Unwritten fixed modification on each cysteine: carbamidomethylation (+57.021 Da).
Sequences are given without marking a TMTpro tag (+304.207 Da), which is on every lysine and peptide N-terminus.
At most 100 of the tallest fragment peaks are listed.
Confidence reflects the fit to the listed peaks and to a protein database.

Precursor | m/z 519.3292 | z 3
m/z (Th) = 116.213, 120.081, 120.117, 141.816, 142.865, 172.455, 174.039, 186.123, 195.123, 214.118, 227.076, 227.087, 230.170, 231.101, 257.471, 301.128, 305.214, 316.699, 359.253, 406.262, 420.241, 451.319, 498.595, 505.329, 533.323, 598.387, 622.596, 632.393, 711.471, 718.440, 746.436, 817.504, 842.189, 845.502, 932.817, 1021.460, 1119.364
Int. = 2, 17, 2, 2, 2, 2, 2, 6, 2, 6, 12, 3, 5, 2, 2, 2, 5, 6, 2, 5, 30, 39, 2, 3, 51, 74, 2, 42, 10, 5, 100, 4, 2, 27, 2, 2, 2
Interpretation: DIVNVIFK (very strong, 99%)
Modified residues: only the fixed ones; Formula: C61[13C]14H124N12[15N]4O18; Monoisotopic mass: 1554.9631 Da; Mass error: +1.7 ppm; Explained intensity: 86%; Cleavages seen: 7 of 7; Precursor neutral mass: 1554.966 Da
Identified fragments: 451.319 -> y1+, 598.387 -> y2+, 711.471 -> y3+, 420.241 -> b1+, 533.323 -> b2+, 632.393 -> b3+, 746.436 -> b4+, 845.502 -> b5+, 505.329 -> a2+, 718.440 -> a4+, 817.504 -> a5+, 186.123 -> VN-CO internal, 214.118 -> VN internal, 120.081 -> imm F, 305.214 -> intact tag

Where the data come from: Digestion enzyme: trypsin. Spectra were acquired on Orbitrap Exploris 480. Processing: isotope clusters collapsed and converted to charge 1; other peaks left as measured.